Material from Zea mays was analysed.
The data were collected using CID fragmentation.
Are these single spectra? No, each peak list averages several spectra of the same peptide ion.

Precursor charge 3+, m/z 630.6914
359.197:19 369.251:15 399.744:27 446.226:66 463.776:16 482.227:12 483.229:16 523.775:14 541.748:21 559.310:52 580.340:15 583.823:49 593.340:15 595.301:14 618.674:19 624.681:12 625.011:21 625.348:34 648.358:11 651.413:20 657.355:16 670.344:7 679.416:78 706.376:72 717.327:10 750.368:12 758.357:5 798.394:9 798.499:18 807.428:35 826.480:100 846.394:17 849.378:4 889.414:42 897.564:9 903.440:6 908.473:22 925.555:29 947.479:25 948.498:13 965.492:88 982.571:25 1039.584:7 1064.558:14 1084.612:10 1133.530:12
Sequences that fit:
* VLRPGGVFVGTTFLSSPR [very strong]
Modified residues: none | Elemental formula: C87H140N24O23 | Monoisotopic mass: 1889.0523 Da | Intensity explained: 72% | Backbone bonds with an ion: 11 of 17
Ion assignments: y3 = 359.197 | y4 = 446.226 | y5 = 559.310 | y6 = 706.376 | y7 = 807.428 | y8 = 908.473 | y9 = 965.492 | y10 = 1064.558 | b3 = 369.251 | b6 = 580.340 | b7 = 679.416 | b8 = 826.480 | b9 = 925.555 | b10 = 982.571 | y9-18 = 947.479 | y10-18^2+ = 523.775 | b12-18^2+ = 583.823 | b13-18^2+ = 657.355 | a7 = 651.413 | a9 = 897.564 | precursor-18^3+ = 624.681 | precursor-17^3+ = 625.011 | precursor-17^3+ isotope = 625.348